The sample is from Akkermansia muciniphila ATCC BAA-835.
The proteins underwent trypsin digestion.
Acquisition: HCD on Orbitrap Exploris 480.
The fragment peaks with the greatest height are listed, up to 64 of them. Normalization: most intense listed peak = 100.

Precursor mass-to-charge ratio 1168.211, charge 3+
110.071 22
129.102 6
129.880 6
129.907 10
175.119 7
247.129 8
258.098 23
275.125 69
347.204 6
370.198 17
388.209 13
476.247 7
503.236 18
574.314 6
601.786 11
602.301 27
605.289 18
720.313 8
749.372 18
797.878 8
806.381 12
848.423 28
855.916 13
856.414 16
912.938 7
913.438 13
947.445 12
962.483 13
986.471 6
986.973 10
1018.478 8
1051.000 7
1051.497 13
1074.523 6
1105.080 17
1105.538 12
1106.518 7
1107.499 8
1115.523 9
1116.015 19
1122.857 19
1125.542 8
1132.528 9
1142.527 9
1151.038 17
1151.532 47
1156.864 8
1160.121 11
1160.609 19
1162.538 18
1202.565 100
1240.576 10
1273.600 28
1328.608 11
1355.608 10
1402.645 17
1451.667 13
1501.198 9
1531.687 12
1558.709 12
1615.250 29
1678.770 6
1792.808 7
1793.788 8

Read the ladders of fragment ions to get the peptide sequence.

The precursor at m/z 1168.211 with charge 3+ has a neutral mass of 3501.611 Da.

The y ions, taken from the C-terminus, build up from water plus a proton (19.018):
y1 175.119: +156.101 = R
y3 347.204: +172.085 = a gap that fits A + T (order open)
y4 476.247: +129.043 = E
y5 605.289: +129.042 = E
y6 720.313: +115.024 = D
y8 947.445: +227.132 = a gap that fits A + R, or L/I + N, or Q + V (order open)
y9 1018.478: +71.033 = A
y11 1202.565: +184.087 = a gap that fits P + S (order open)
y12 1273.600: +71.035 = A
y13 1402.645: +129.045 = E
y14 1531.687: +129.042 = E
y15 1678.770: +147.083 = F
y16 1792.808: +114.038 = N
The last y ion falls 1709.81 short of MH+, which corresponds to a stretch of undetermined residues

b series (read from the N-terminus; start 1.007, a proton):
b2 275.125: +274.118 = a mass that would fit H + H
b3 388.209: +113.084 = L/I
b4 503.236: +115.027 = D
b5 602.301: +99.065 = V
b6 749.372: +147.071 = F
b8 962.483: +213.111 = a gap that fits G + R, or N + V (order open)
b9 1125.542: +163.059 = Y
b10 1240.576: +115.034 = D
b11 1355.608: +115.032 = D

Given the precursor mass, the b ion at 1355.608 and the y ion at 1792.808 break bonds that are 355.21 apart: a stretch of undetermined residues

Putting the steps together: (274.118 Da)LDVF(213.111 Da)YDD(355.21 Da)NFEEA(184.087 Da)A(227.132 Da)DEE(172.085 Da)R. This is not a full sequence. Any L could be I.

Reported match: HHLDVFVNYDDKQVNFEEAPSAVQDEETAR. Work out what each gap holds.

274.118: HH, 274.118 by calculation
213.111: VN, 213.111 by calculation
355.21: KQV, 355.222 by calculation
184.087: PS, 184.085 by calculation
227.132: VQ, 227.127 by calculation
172.085: TA, 172.085 by calculation
Calculated mass 3501.607 Da; observed 3501.611 Da.

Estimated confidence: 99%
Fragment assignments:
ion	m/z
immonium H	110.07
y1	175.12
a2	247.13
b2	275.13
y3	347.20
b3-H2O	370.20
b3	388.21
y4	476.25
b4	503.24
y11 2+	601.79
b5	602.30
y5	605.29
y6	720.31
b6	749.37
b13 2+	806.38
b14 2+	855.92
b14 2+ isotope	856.41
b15 2+	912.94
b15 2+ isotope	913.44
y8	947.45
b8	962.48
b16 2+	986.47
b16 2+ isotope	986.97
y9	1018.48
b17 2+	1051.00
b17 2+ isotope	1051.50
y19 2+	1074.52
b18-H2O 2+	1106.52
b18 2+	1115.52
b18 2+ isotope	1116.02
b9	1125.54
b19-NH3 2+	1142.53
b19 2+	1151.04
parent-NH3 3+	1162.54
y11	1202.57
b10	1240.58
y12	1273.60
b11	1355.61
y13	1402.65
y14	1531.69
y15	1678.77
y16	1792.81